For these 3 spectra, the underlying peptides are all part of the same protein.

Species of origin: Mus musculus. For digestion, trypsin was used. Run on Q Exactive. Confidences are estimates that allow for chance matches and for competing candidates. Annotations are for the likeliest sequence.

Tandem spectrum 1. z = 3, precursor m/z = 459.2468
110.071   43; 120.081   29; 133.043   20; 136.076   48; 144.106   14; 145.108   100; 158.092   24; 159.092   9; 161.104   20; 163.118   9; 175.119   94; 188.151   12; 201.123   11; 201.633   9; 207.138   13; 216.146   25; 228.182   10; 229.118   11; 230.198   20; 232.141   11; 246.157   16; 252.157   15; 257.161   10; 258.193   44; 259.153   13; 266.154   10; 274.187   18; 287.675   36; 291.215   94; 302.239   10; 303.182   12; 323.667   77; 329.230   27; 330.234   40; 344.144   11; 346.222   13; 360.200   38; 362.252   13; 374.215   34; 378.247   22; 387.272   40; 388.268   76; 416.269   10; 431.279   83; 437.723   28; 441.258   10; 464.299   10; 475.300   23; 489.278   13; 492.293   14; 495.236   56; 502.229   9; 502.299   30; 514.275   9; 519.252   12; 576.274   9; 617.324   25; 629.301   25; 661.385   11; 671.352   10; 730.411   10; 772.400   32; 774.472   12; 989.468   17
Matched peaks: y(1) (175.119); y(2) (274.187); y(3) (387.272); y(4) (502.299); y(5) (617.324); y(6) (730.411); b(1) (246.157); b(2)(2+) (201.633); b(3)(2+) (266.154); b(4)(2+) (323.667); b(6)(2+) (437.723); b(7) (989.468); b(7)(2+) (495.236); y(1)-NH3 (158.092); y(2)-NH3 (257.161); b(3)-NH3 (514.275); b(4)-NH3 (629.301); DLD internal (344.144); whole tag (145.108)
Assignment: (+144.10)-TREDLDDLVR - 0.99

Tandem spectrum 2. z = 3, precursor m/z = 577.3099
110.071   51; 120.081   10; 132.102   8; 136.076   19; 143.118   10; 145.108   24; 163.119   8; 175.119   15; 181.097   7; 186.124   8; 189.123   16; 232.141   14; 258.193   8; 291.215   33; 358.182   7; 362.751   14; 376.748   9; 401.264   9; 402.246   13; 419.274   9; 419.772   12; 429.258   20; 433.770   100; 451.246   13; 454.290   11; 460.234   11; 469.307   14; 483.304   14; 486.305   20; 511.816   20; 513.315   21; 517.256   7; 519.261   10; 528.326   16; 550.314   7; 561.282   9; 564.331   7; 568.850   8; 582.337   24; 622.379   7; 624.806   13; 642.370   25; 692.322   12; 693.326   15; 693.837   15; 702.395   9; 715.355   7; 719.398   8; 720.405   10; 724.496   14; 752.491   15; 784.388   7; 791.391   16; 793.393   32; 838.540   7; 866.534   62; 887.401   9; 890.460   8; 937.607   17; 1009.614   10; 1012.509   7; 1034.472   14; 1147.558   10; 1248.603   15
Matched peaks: y(1) (175.119); y(2) (232.141); y(4) (460.234); y(5) (561.282); y(6) (692.322); y(7) (791.391); y(8) (890.460); b(3) (429.258); b(4) (528.326); b(5) (642.370); a(3) (401.264); whole tag (145.108)
Assignment: (+144.10)-VNAVNPTVVMTPMGR - 0.99

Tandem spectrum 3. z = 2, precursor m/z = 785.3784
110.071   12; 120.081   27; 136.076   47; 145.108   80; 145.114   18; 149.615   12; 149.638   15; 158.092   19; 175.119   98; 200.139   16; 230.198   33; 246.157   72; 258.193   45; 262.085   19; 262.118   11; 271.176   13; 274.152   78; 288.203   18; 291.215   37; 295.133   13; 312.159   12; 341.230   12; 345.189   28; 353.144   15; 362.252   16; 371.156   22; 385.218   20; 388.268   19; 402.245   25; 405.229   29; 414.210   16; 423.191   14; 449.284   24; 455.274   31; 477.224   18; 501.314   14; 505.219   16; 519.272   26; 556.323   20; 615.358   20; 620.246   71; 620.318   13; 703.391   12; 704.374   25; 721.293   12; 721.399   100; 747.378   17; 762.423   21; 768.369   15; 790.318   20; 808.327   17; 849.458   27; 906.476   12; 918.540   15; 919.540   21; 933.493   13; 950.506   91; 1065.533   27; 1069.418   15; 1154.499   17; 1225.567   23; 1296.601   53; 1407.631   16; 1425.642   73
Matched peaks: y(1) (175.119); y(2) (288.203); y(3) (402.245); y(4) (501.314); y(5) (615.358); y(6) (762.423); y(7) (849.458); y(8) (950.506); y(9) (1065.533); y(10) (1225.567); y(11) (1296.601); b(1) (274.152); b(2) (345.189); b(3) (505.219); b(4) (620.246); b(5) (721.293); b(6) (808.327); y(1)-NH3 (158.092); y(2)-NH3 (271.176); y(3)-NH3 (385.218); b(6)-H2O (790.318); a(1) (246.157); a(3) (477.224); FN internal (262.118); F immonium (120.081); whole tag (145.108)
Assignment: (+144.10)-EAC(+57.02)DTSFNVNLR - 0.99

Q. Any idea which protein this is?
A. L-xylulose reductase (Dcxr, Q91X52).

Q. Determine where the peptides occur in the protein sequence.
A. TREDLDDLVR (40-49), EACDTSFNVNLR (98-109), VNAVNPTVVMTPMGR (174-188).

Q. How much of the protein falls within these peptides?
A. The sequence coverage is 37 of 244 residues, equal to 15%.